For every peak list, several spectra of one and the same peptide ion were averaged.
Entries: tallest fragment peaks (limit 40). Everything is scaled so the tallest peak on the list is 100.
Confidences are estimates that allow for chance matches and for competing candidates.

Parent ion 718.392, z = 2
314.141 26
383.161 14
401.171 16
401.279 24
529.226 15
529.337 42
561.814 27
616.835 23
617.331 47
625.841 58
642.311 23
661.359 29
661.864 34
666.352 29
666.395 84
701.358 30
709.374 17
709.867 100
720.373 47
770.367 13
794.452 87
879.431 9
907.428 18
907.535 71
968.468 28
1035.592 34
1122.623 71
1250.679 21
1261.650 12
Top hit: NAQSQLQHQIIR 0.99
PTMs: none
Calculated mass: 1434.7692 Da
Intensity explained: 87%
Cleavages seen: 10 of 11
Residues whose order the peaks leave open: none
Marked peaks:
mz,ion
314.141,b3
383.161,b4-H2O
401.171,b4
401.279,y3
529.226,b5
529.337,y4
561.814,y9(2+)
616.835,y10-H2O(2+)
617.331,y10-NH3(2+)
625.841,y10(2+)
642.311,b6
661.359,y11(2+)
661.864,y11(2+) M+1
666.395,y5
709.374,precursor-H2O(2+)
709.867,precursor-NH3(2+)
770.367,b7
794.452,y6
879.431,a8
907.428,b8
907.535,y7
1035.592,y8
1122.623,y9
1250.679,y10
1261.650,b11

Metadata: The sample is from Zea mays. Fragmentation | CID.